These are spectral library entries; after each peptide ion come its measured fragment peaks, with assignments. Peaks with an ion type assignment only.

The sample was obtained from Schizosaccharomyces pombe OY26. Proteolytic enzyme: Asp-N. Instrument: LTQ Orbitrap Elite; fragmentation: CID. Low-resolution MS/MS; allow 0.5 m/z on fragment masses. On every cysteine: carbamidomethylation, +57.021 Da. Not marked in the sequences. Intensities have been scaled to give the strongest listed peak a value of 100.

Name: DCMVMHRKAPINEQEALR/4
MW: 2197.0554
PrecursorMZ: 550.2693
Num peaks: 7
359.2 19 y3+
488.3 48 y4+
616.4 31 y5+
634.8 100 y11++
642.1 60 y16+++
670.4 30 b11++
727.6 22 b12++
How sure: 0.99

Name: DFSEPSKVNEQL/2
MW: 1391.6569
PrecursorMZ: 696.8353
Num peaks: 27
235.0 19 a2+
260.2 7 y2+
263.0 11 b2+
332.1 18 b3-H2O+
350.1 5 b3+
372.1 7 y3-NH3+
457.7 10 y8++
461.1 33 b4-H2O+
462.1 5 b4-H2O+ isotope
479.1 12 b4+
558.3 8 b5-H2O+ or b10-H2O++
565.8 5 y10++
567.3 18 b10++
631.3 37 b11++
663.2 6 b6+
791.3 7 b7+
817.5 5 y7+
890.4 17 b8+
891.5 9 b8+ isotope
897.5 20 y8-NH3+
914.4 100 y8+
915.4 35 y8+ isotope
1004.5 10 b9+
1005.3 8 b9+ isotope
1130.5 5 y10+
1133.4 22 b10+
1134.5 12 b10+ isotope
How sure: 0.99

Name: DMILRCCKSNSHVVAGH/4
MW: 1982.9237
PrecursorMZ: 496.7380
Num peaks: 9
219.0 14 a2+
247.2 8 b2+
284.2 6 y3+
383.1 23 y4+
542.8 47 y14+++
580.5 100 y15+++
598.4 9 y11++
678.5 7 y12++
751.9 19 b12++
How sure: 0.99

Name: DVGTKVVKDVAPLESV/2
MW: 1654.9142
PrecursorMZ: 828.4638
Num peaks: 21
544.3 72 y5+
545.3 18 y5+ isotope
582.4 12 b6-H2O+
600.4 16 b6+
615.4 21 y6+
699.5 30 b7+
700.5 8 b7+ isotope
771.2 39 y15++
924.5 10 b9-H2O+
925.5 11 b9-NH3+
939.6 7 y9-H2O+
957.5 17 y9+
958.5 7 y9+ isotope
1038.6 10 y10-H2O+
1041.6 31 b10+
1042.6 16 b10+ isotope
1056.6 18 y10+
1094.7 10 b11-H2O+
1112.7 100 b11+
1113.7 59 b11+ isotope
1155.6 9 y11+
How sure: 0.99